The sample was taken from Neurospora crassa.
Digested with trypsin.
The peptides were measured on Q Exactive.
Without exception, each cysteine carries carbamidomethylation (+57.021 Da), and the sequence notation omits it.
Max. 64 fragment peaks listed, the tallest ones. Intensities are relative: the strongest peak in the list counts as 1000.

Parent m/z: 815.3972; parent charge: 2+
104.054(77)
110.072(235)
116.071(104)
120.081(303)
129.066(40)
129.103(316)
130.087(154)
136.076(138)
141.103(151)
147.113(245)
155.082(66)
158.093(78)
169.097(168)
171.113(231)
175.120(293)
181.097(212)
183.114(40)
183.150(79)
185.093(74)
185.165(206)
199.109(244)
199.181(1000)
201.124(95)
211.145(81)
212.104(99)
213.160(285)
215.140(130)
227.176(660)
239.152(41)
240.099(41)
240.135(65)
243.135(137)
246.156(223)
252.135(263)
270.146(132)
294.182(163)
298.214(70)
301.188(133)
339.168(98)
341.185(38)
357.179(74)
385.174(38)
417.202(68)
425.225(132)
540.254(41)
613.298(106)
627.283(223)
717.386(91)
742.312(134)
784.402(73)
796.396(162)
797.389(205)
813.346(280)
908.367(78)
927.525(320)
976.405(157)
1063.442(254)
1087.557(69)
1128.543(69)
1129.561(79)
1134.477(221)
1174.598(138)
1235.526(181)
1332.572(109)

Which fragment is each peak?
Imm-M = 104.054 | Imm-F = 120.081 | y1-H2O+ = 129.103 | y1-NH3+ = 130.087 | Imm-Y = 136.076 | internal AP-CO = 141.103 | y1+ = 147.113 | internal AP = 169.097 | internal PT-CO = 171.113 | internal PT-H2O = 181.097 | internal PT = 199.109 | a2+ = 199.181 | b2+ = 227.176 | internal APT-H2O = 252.135 | internal APT = 270.146 | y2+ = 294.182 | b3+ = 298.214 | internal APTA = 341.185 | internal PTAS = 357.179 | y3+ = 425.225 | y4+ = 540.254 | y5+ = 627.283 | y6+ = 742.312 | y7+ = 813.346 | y8+ = 976.405 | y9+ = 1063.442 | y10+ = 1134.477 | y11+ = 1235.526 | y12+ = 1332.572

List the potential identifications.
- LIAPTASYADSDMFK, firm, 99%